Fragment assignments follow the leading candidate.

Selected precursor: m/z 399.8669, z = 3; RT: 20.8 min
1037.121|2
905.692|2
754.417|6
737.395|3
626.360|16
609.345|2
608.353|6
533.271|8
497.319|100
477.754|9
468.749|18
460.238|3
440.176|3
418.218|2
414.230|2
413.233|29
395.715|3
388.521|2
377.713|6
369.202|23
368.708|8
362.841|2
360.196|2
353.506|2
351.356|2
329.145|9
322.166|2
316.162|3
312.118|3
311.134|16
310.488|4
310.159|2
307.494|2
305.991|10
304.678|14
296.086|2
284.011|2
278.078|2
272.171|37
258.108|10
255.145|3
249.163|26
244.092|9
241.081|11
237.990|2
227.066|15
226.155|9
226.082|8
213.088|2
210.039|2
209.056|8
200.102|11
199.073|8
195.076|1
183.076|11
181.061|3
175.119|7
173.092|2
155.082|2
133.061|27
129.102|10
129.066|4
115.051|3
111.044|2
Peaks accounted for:
175.119: y1
200.102: int. AQ
226.082: b2-18
226.155: int. PK
227.066: b2-17
244.092: b2
249.163: y4(2+)
255.145: y2-17
258.108: int. QE
272.171: y2
304.678: y5-18(2+)
311.134: int. QEA-18
329.145: int. QEA
368.708: y6-18(2+)
369.202: y6-17(2+)
377.713: y6(2+)
413.233: y7(2+)
468.749: y8-18(2+)
477.754: y8(2+)
497.319: y4
533.271: y9-17(2+)
608.353: y5-18
626.360: y5
737.395: y6-17
754.417: y6
Peptide matches:
1. DQEAQEPKPR [firm]
Chemical formula: C49H80N16O19
Error: +0.3 ppm
Matched intensity: 72%
Cleavages seen: 7 of 9
Protein match: G-protein coupled receptor 52 (GPR52, Q9Y2T5)
Protein's organism: Homo sapiens

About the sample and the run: The sample derives from Homo sapiens. The protease here was trypsin. Fragmentation used: HCD.